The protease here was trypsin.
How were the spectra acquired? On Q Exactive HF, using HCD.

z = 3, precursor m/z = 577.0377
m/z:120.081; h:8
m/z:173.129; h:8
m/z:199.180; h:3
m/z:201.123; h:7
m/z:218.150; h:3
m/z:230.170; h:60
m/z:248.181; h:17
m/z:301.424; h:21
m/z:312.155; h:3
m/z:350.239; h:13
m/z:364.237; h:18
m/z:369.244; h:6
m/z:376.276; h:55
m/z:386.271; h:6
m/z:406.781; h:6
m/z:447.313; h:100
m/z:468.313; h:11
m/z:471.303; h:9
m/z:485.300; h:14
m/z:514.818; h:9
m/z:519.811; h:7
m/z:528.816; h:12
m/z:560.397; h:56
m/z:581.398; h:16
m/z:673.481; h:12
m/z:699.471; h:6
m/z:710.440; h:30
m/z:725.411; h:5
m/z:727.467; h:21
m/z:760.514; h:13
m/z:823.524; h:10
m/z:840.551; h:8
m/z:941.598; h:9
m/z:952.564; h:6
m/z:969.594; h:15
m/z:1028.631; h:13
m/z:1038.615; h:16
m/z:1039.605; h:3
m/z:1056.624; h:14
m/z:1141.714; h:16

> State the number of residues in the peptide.
The peptide has 11 residues.

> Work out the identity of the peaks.
376.28 (y1+) | 447.31 (y2+) | 560.40 (y3+) | 673.48 (y4+) | 760.51 (y5+) | 386.27 (b1+) | 727.47 (b4+) | 364.24 (b4++) | 840.55 (b5+) | 969.59 (b6+) | 485.30 (b6++) | 1056.62 (b7+) | 528.82 (b7++) | 468.31 (b2-NH3+) | 581.40 (b3-NH3+) | 710.44 (b4-NH3+) | 823.52 (b5-NH3+) | 952.56 (b6-NH3+) | 1038.62 (b7-H2O+) | 1039.61 (b7-NH3+) | 519.81 (b7-H2O++) | 699.47 (a4+) | 941.60 (a6+) | 1028.63 (a7+) | 173.13 (int(SL-CO)) | 201.12 (int(SL)) | 230.17 (cleaved tag)

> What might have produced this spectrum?
1. [+229.1629]-RVLELESLLAK[+229.1629] - 0.99

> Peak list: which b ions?
b1, b4, b5, b6 and b7.

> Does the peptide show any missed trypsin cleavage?
Count: 1. Location: after R1.

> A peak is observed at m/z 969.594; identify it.
The peak at m/z 969.594 is the ion b6+, which here means the first 6 residues (RVLELE), charge 1+.